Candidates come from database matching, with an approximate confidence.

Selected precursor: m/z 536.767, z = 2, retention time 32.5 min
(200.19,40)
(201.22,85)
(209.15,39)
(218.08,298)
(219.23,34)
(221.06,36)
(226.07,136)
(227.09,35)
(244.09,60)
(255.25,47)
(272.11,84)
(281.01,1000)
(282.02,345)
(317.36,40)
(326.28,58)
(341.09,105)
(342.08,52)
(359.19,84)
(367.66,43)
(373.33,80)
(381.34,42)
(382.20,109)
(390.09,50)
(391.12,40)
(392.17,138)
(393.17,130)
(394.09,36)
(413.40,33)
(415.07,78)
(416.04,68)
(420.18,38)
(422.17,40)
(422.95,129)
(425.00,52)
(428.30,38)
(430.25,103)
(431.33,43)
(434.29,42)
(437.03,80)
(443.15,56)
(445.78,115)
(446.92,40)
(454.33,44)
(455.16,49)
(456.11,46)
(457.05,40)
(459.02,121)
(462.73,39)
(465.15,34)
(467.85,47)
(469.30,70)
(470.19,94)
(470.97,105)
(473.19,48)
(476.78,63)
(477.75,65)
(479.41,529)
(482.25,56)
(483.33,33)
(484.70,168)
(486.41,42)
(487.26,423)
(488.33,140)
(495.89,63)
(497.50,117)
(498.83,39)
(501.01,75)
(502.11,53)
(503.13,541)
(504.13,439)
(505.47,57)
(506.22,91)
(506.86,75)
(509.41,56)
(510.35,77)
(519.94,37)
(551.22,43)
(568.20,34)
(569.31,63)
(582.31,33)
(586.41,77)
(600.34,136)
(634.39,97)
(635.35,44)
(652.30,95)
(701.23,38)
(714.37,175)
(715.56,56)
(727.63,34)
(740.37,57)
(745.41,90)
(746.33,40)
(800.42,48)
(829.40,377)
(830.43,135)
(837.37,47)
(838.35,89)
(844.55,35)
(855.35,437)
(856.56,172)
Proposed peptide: DKDNLGPDAK
Estimated probability: 0.99
Theoretical neutral mass: 1071.5197 Da
Share of listed intensity explained: 34%
Bond coverage: 8 of 9
Taxon: Schizosaccharomyces pombe
Order not fixed by the main ion series: A9-K10
Explained peaks: 218.08 (y2), 226.07 (b2-H2O), 244.09 (b2), 341.09 (b3-H2O), 359.19 (b3), 430.25 (y4), 455.16 (b4-H2O), 473.19 (b4), 479.41 (y9(2+)), 487.26 (y5), 488.33 (y5 M+1), 569.31 (b5-NH3), 582.31 (y6-H2O), 600.34 (y6), 714.37 (y7), 715.56 (y7 M+1), 740.37 (b7), 829.40 (y8), 830.43 (y8 M+1), 837.37 (b8-H2O), 838.35 (b8-NH3), 855.35 (b8)

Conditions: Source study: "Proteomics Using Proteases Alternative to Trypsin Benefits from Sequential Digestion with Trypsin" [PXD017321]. The sample material stems from Schizosaccharomyces pombe OY26. Sample details: strain: oy26; material: whole cell lysate; extract: in-gel digest with AspN. Protease used: Asp-N. The instrument was LTQ Orbitrap Elite, and the fragmentation method was CID. Fragment m/z values are accurate only to about 0.5.